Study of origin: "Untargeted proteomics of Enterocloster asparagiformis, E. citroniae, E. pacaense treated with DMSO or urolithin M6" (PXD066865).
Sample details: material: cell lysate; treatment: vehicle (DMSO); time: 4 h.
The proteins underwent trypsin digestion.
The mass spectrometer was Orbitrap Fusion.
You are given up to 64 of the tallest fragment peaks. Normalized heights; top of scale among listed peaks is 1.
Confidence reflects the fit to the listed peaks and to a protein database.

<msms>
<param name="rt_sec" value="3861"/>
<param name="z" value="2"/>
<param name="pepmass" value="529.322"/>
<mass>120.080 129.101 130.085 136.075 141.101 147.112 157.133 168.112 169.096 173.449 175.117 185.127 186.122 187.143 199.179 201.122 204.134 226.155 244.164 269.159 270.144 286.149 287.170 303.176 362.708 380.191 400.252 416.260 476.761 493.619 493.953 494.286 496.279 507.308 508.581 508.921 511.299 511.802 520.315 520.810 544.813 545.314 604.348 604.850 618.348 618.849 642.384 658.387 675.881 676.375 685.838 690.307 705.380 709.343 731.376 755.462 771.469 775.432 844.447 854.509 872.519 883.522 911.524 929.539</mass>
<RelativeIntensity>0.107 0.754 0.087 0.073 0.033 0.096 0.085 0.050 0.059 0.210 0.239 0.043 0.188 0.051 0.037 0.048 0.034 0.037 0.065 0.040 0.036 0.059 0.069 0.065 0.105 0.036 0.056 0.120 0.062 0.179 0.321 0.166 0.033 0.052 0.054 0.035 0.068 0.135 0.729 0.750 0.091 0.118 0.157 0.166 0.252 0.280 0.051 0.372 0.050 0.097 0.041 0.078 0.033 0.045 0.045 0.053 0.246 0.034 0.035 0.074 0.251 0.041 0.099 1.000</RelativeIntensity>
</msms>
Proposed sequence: KGTLELLQR
Posterior probability: 99%
Formula: C46H84N14O14
Matched intensity: 51%
Bond coverage: 7 of 8
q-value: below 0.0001
Observed mass: 1056.629 Da
Stretches of unproven order: E5-L6
Fragment ions: 929.539: y8 | 520.810: precursor-NH3^2 | 520.315: precursor-H2O^2 | 658.387: y5 | 872.519: y7 | 771.469: y6 | 175.117: y1 | 186.122: b2 | 416.260: y3 | 911.524: y8-H2O | 854.509: y7-H2O | 287.170: b3 | 303.176: y2 | 286.149: y2-NH3 | 169.096: b2-NH3 | 400.252: b4 | 755.462: b7 | 642.384: b6 | 168.112: b2-H2O | 883.522: b8 | 269.159: b3-H2O | 270.144: b3-NH3